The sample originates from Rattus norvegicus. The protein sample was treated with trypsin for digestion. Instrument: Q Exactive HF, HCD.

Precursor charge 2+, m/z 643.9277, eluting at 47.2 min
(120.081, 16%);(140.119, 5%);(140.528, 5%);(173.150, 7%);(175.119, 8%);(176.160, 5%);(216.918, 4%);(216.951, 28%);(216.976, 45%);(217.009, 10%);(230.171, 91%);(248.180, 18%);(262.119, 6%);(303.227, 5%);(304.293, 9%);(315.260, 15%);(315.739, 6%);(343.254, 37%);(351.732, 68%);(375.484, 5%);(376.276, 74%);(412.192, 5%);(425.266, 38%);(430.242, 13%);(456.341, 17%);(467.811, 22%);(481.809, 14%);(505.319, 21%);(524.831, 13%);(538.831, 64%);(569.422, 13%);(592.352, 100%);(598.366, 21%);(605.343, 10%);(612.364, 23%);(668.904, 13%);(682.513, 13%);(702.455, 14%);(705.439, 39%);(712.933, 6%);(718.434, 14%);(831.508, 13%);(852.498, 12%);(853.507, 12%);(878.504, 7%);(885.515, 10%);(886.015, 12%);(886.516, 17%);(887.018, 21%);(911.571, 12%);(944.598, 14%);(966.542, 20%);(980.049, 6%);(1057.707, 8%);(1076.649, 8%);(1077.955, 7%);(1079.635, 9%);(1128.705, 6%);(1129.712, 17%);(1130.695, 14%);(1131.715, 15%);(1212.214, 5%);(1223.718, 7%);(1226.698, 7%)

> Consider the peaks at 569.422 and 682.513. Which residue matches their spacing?
With a residue mass of 113.084, leucine or isoleucine (L/I) matches the gap of 113.091.

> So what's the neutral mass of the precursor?
1285.841 Da. Working: subtract the proton mass 1.00728 from the m/z, then multiply by 2.

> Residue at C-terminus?
It is lysine (K).

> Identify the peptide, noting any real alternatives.
[+229.1629]-LLLLNDK[+229.1629]
Probability: 0.95
Other contenders: nothing close

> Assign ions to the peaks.
230.171 whole tag; 376.276 y(1); 343.254 b(1); 456.341 b(2); 315.260 a(1); 944.598 y(6); 718.434 y(4); 569.422 b(3); 682.513 b(4); 831.508 y(5); 911.571 b(6); 605.343 y(3)

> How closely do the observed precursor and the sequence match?
The computed m/z is 643.9260; the error is therefore +2.6 ppm.

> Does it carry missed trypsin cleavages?
Zero missed sites.